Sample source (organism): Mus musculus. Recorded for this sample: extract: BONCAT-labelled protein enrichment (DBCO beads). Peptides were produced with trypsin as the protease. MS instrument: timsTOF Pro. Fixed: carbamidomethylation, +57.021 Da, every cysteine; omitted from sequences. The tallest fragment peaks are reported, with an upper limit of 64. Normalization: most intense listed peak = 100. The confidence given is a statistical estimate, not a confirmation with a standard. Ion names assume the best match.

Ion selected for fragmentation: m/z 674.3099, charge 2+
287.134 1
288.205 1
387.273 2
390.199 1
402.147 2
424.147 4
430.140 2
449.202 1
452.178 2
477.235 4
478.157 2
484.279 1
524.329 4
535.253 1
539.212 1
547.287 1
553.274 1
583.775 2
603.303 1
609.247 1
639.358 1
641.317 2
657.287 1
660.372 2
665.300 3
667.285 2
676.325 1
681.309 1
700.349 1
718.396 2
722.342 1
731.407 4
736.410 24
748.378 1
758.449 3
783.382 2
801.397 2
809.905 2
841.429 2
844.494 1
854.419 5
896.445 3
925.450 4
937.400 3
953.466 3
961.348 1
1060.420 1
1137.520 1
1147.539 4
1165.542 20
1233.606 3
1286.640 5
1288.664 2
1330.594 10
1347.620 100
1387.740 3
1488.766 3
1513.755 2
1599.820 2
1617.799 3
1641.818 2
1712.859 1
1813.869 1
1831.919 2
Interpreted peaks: 288.205 (y2 +LR), 387.273 (y3 +V), 524.329 (y4 +H), 639.358 (y5 +D), 736.410 (y6 +P), 896.445 (y7 +C), 953.466 (y8 +G), 477.235 (y8++), 1165.542 (y10 +PD), 452.178 (b5), 961.348 (b9), 1060.420 (b10 +V), 718.396 (y6-H2O), 1147.539 (y10-H2O), 665.300 (prec-H2O++), 1347.620 (prec), 430.140 (PDGC internal)
Likeliest peptide: [-18.0106]-EAPDGCPDHVLR
Estimated probability: 0.70
Other candidates: none
Observed mass: 1346.605 Da